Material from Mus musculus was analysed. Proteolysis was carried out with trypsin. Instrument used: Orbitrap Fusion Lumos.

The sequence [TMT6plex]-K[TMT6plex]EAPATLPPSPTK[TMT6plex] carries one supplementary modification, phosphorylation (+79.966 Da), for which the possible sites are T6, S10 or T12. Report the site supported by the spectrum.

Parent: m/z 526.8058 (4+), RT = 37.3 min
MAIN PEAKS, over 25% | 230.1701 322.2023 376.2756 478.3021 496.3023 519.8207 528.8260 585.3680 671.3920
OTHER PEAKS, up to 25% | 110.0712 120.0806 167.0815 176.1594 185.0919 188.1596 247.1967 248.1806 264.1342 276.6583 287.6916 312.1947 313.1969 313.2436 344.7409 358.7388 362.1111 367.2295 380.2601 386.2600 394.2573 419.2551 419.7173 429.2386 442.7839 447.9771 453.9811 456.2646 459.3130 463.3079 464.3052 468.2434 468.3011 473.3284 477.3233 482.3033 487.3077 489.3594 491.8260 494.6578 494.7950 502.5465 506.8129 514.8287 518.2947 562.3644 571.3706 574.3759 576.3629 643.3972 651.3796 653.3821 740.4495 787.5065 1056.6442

The position is S10, as in [TMT6plex]-K[TMT6plex]EAPATLPPS[Phospho]PTK[TMT6plex]. The site that agrees with y3²⁺ at 287.6916, y2 at 477.3233 and y3 at 574.3759 is S10 and not T12. y6²⁺ at 468.2434, b6²⁺ at 528.8260 and b7²⁺ at 585.3680 can be matched with the modification on S10, but not with it on T6.

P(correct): 0.99
Ions assigned: 230.1701 (tag ion) | 287.6916 (y3²⁺) | 322.2023 (y4-H3PO4²⁺) | 358.7388 (b2²⁺) | 362.1111 (internal PPS[Phospho]) | 376.2756 (y1) | 394.2573 (b3²⁺) | 419.2551 (y6-H3PO4²⁺) | 419.7173 (y5²⁺) | 442.7839 (b4²⁺) | 459.3130 (y2-H2O) | 468.2434 (y6²⁺) | 477.3233 (y2) | 478.3021 (b5²⁺) | 519.8207 (b6-H2O²⁺) | 528.8260 (b6²⁺) | 574.3759 (y3) | 576.3629 (b7-H2O²⁺) | 585.3680 (b7²⁺) | 643.3972 (y4-H3PO4) | 740.4495 (y5-H3PO4) | 787.5065 (b3) | 1056.6442 (b6)